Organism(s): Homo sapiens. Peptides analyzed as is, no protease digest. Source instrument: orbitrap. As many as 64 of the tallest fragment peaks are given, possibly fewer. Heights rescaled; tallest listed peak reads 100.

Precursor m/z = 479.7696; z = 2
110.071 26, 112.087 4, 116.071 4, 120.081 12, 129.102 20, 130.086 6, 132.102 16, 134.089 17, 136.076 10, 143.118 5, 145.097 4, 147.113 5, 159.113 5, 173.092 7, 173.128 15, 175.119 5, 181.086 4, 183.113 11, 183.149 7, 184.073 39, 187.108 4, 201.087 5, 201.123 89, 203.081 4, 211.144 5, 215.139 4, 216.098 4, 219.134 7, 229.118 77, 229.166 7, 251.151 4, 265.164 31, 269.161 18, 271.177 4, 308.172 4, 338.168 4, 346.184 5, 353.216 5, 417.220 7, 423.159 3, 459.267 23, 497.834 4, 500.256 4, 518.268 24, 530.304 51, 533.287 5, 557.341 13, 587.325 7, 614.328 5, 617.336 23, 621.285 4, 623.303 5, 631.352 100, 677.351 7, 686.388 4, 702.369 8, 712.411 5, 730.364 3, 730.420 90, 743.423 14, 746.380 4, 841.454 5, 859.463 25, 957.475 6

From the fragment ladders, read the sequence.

Precursor m/z 479.7696 at 2+ works out to 957.525 Da neutral mass.

y ions in order from the C-terminus, measured from water plus a proton (19.018):
y1 132.102: +113.084 = L/I
y ion 459.267: +327.165 = a gap that this step does not resolve
y ion 530.304: +71.037 = A
y ion 631.352: +101.048 = T
y ion 730.420: +99.068 = V
y ion 859.463: +129.043 = E
Last y ion to MH+: 99.07 = V

These singly charged ions give only part of the sequence: VEVTA[327.165]L. L = Leu or Ile.

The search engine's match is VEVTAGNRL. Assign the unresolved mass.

Gap 327.165 -> GNR (327.166)
Its calculated mass is 957.524 Da, and the precursor gives 957.525.

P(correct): 99%
Peak assignments:
- y6, 631.35
- y7, 730.42
- a2, 201.12
- b2, 229.12
- y5, 530.30
- y8, 859.46
- y4, 459.27
- y1, 132.10
- internal TA, 173.09
- y8-18, 841.45
- y7-18, 712.41
- y6-17, 614.33
- internal TA-28, 145.10
- y2-17, 271.18
- immonium R-17, 112.09